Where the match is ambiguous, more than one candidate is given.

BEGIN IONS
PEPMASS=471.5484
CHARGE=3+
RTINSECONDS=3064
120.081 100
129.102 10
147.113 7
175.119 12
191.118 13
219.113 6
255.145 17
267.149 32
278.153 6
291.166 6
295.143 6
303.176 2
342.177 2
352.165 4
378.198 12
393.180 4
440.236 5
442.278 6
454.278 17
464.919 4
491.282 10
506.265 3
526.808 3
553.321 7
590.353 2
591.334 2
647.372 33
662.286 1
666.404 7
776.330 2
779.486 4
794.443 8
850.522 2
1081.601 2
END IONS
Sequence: DQRDFNMIDMK 0.99
PTMs: none | Molecular formula: C58H93N17O20S2 | Bonds covered: 6 of 10 | Source protein: DNA-directed RNA polymerase I subunit RPA1 (Polr1a, O35134) | Position in protein: 861-871 | Species: Mus musculus | Order not fixed by the main ion series: D1-F5
Annotated peaks:
120.081 → imm F
129.102 → y1-H2O+
147.113 → y1+
278.153 → y2+
393.180 → y3+
506.265 → y4+
662.286 → b5+
776.330 → b6+
Another precursor seems to contribute: AFIGSSALIIHQR [z=3] - y1+ 175.119, b2+ 219.113, y2+ 303.176, y3+ 440.236, y4+ 553.321, y5+ 666.404, y6+ 779.486, y7+ 850.522

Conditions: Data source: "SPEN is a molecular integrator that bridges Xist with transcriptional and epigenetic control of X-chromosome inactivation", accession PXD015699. Organism(s): Mus musculus. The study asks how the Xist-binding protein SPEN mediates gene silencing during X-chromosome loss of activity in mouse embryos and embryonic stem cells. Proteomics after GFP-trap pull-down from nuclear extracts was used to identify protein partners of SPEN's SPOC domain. Sample details: material: nuclear extract; extract: GFP-trap immunoprecipitate. The protease here was trypsin. Instrument = Q Exactive HF-X; fragmentation = HCD.